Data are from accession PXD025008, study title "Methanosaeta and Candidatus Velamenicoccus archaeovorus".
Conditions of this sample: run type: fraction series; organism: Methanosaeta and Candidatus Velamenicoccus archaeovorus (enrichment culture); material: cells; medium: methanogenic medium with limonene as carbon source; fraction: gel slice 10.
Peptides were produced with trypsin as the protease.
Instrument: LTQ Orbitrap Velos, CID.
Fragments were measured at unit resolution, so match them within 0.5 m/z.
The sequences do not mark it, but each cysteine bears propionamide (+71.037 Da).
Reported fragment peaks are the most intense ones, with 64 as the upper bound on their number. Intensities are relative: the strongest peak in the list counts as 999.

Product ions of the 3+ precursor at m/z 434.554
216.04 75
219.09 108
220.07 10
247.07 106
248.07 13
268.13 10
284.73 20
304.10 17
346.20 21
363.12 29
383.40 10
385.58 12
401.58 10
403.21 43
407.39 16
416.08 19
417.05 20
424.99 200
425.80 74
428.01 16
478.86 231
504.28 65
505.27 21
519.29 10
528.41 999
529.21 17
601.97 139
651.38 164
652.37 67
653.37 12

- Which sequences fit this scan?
  VFVGESDVHQGK (prob. 99%)

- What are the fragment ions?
  528.41 -> y10^2, 478.86 -> y9^2, 601.97 -> y11^2, 219.09 -> a2, 247.07 -> b2, 504.28 -> a5, 403.21 -> b4, 346.20 -> b3, 417.05 -> b8^2

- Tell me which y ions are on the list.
  y9, y10 and y11.